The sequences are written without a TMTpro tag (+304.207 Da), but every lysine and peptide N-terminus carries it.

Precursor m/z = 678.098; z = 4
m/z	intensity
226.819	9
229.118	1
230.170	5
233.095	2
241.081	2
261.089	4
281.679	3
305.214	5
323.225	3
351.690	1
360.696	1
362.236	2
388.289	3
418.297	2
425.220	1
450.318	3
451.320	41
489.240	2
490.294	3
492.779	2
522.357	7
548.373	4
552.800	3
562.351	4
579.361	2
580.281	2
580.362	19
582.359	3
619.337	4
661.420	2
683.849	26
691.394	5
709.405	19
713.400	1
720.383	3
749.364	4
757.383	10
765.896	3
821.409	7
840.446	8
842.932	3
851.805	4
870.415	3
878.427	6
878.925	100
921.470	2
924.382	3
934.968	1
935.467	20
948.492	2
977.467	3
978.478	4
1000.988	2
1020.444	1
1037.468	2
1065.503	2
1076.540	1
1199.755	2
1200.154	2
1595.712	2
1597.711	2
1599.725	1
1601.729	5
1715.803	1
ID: GQETLDRFDFQDLMEEK (high, 99%)
Intensity explained: 74%
Bonds covered: 14 of 16
Precursor neutral mass: 2708.363 Da
Stretches of unproven order: L5-D6, F8-D9
Fragment annotation:
ion	m/z
b12^2	878.93
y1	451.32
b9^2	683.85
b13^2	935.47
y2	580.36
y3	709.41
b10^2	757.38
y4	840.45
b11^2	821.41
cleaved tag	305.21
y3-H2O	691.39
y2-H2O	562.35
b3	619.34
ME internal	261.09
y2-H2O^2	281.68
b12-NH3^2	870.42
b2	490.29
b4	720.38
b7^2	552.80
b6	948.49
b14^2	1000.99
b1	362.24
ME-CO internal	233.10
b15^2	1065.50
LD internal	229.12

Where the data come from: Proteolysis: trypsin. Acquisition was done on Orbitrap Fusion Lumos.